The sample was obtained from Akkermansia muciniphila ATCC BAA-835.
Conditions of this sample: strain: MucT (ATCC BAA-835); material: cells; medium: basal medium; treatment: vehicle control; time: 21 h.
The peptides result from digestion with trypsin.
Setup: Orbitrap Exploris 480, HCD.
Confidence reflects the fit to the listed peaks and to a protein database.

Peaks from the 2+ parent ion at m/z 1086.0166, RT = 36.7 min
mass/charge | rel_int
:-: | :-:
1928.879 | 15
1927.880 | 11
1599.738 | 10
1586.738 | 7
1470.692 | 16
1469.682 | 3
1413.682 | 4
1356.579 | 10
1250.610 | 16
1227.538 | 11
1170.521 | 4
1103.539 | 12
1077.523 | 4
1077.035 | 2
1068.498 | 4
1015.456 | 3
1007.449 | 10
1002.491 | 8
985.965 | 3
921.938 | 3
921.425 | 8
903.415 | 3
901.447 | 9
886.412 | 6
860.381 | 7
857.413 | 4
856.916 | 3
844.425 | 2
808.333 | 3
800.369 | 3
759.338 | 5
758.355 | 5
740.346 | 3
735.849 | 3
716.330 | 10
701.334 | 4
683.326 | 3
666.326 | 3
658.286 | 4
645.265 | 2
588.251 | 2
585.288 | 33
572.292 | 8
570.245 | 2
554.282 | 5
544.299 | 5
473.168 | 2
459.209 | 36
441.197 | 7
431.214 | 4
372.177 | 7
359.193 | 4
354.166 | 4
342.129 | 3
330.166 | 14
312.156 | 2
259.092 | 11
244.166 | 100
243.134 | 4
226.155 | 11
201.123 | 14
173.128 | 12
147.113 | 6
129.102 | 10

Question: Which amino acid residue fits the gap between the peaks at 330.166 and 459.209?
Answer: That is a gap of 129.043, so it matches glutamate (E) (residue mass 129.043).

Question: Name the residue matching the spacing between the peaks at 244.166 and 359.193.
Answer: Between the peaks lies a gap of 115.027, matching aspartate (D), for which the residue mass is 115.027.

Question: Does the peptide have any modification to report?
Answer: No, nothing to report.

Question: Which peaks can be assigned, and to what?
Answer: 129.102 is y(1)-18, 147.113 is y(1), 173.128 is a(2), 201.123 is b(2), 226.155 is y(2)-18, 243.134 is internal LE, 244.166 is y(2), 259.092 is internal EE, 312.156 is b(3)-18, 330.166 is b(3), 342.129 is internal PED, 354.166 is internal LEE-18, 359.193 is y(3), 372.177 is internal LEE, 431.214 is a(4), 441.197 is b(4)-18, 459.209 is b(4), 473.168 is internal MPED, 544.299 is a(5), 554.282 is b(5)-18, 572.292 is b(5), 585.288 is y(5), 683.326 is b(6)-18, 701.334 is b(6), 716.330 is y(6), 735.849 is y(13)(2+), 740.346 is b(7)-18, 758.355 is b(7), 800.369 is y(14)(2+), 844.425 is y(7), 856.916 is y(15)(2+), 857.413 is y(15)(2+) isotope, 901.447 is y(8), 903.415 is b(8)-18, 921.425 is b(8), 985.965 is y(17)(2+), 1002.491 is y(9), 1068.498 is b(9), 1103.539 is y(10), 1250.610 is y(11), 1413.682 is y(12), 1470.692 is y(13), 1586.738 is b(14), 1599.738 is y(14), 1927.880 is b(17), 1928.879 is b(17) isotope

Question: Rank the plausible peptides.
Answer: SLEEIEGYFTTGKMPEDPK
Confidence: very strong, 99%

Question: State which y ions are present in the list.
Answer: y1, y2, y3, y5, y6, y7, y8, y9, y10, y11, y12, y13, y14, y15 and y17.